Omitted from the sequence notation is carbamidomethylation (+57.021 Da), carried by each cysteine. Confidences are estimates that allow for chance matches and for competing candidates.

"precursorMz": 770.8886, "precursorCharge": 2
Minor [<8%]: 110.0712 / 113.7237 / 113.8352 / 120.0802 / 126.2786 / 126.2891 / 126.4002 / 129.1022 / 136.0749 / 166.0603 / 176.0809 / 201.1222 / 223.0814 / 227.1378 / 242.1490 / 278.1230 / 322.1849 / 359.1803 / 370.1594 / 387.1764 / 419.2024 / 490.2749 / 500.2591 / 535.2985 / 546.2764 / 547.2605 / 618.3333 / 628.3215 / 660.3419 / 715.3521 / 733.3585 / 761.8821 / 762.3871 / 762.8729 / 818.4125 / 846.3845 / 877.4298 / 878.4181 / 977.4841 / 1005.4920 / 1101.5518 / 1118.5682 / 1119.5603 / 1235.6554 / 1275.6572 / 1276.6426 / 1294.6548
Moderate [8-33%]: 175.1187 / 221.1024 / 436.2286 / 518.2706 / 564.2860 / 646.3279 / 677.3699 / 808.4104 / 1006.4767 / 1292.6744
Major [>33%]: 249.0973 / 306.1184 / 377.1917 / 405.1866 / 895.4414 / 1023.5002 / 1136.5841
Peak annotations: 175.1187 [y1]; 322.1849 [y2]; 436.2286 [y3]; 564.2860 [y4]; 677.3699 [y5]; 808.4104 [y6]; 895.4414 [y7]; 1023.5002 [y8]; 1136.5841 [y9]; 1235.6554 [y10]; 618.3333 [y10^2]; 1292.6744 [y11]; 249.0973 [b2]; 306.1184 [b3]; 405.1866 [b4]; 518.2706 [b5]; 646.3279 [b6]; 733.3585 [b7]; 977.4841 [b9]; 419.2024 [y3-NH3]; 546.2764 [y4-H2O]; 547.2605 [y4-NH3]; 660.3419 [y5-NH3]; 877.4298 [y7-H2O]; 878.4181 [y7-NH3]; 1005.4920 [y8-H2O]; 1006.4767 [y8-NH3]; 1118.5682 [y9-H2O]; 1119.5603 [y9-NH3]; 1275.6572 [y11-NH3]; 387.1764 [b4-H2O]; 500.2591 [b5-H2O]; 628.3215 [b6-H2O]; 715.3521 [b7-H2O]; 846.3845 [b8-H2O]; 221.1024 [a2]; 278.1230 [a3]; 377.1917 [a4]; 490.2749 [a5]; 761.8821 [parent-H2O^2]; 242.1490 [int LQ]; 110.0712 [immonium H]; 120.0802 [immonium F]; 762.3871 [parent-H2O^2 iso1]
Peptide call: (pyro)-QHGVLQSMLQNFR (almost certain)
Modified residues: cyclisation to pyroglutamate on the N-terminus | Elemental formula: C67H105N21O19S | Monoisotopic mass: 1539.7616 Da | Intensity explained: 94% | Protein: G protein-regulated inducer of neurite outgrowth 3 (Gprin3, Q8BWS5) | Protein's organism: Mus musculus | Neutral mass: 1539.763 Da

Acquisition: Material from Mus musculus was analysed. The sample: material: whole brain lysate immunoprecipitate; treatment: anti-Gαo IP, GTPγS; dose: 100 µM nucleotide; extract: gel plug in-gel tryptic digest. Cleavage enzyme: trypsin. Recorded with HCD fragmentation (instrument: Q Exactive Plus).